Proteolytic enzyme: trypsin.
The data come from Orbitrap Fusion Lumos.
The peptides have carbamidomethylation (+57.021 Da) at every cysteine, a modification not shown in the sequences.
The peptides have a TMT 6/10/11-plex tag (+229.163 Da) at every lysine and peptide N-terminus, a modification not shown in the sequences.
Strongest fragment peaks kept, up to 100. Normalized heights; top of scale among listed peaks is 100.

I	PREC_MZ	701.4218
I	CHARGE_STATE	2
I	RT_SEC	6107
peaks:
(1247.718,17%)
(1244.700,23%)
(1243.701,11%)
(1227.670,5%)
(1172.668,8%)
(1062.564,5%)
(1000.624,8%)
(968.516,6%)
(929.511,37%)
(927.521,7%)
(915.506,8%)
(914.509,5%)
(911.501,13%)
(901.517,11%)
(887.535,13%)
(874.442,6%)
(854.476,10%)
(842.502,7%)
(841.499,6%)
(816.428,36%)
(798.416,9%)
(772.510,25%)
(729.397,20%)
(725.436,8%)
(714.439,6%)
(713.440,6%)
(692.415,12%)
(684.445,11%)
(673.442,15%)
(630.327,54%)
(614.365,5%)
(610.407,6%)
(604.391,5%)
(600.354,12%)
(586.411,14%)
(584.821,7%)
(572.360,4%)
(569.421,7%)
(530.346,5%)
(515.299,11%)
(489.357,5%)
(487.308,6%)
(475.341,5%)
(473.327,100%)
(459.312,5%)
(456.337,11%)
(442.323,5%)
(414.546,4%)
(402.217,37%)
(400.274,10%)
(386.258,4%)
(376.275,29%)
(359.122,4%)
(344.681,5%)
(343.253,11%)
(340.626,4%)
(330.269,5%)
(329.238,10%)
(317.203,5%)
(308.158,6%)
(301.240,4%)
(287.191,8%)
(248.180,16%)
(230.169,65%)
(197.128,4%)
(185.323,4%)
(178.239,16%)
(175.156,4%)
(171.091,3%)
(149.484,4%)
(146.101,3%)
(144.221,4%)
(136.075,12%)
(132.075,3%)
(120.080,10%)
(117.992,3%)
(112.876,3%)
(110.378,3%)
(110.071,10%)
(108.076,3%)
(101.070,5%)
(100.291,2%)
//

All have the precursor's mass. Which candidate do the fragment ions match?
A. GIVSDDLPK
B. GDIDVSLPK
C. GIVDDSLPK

Option B: GDIDVSLPK.

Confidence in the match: very high, 99%
Peak annotations: y1 = 376.275 | y2 = 473.327 | y3 = 586.411 | y4 = 673.442 | y5 = 772.510 | y6 = 887.535 | y7 = 1000.624 | b1 = 287.191 | b2 = 402.217 | b3 = 515.299 | b4 = 630.327 | b5 = 729.397 | b6 = 816.428 | b7 = 929.511 | b6-H2O = 798.416 | b7-H2O = 911.501 | a3 = 487.308 | a7 = 901.517 | prec-H2O^2 = 692.415 | tag ion = 230.169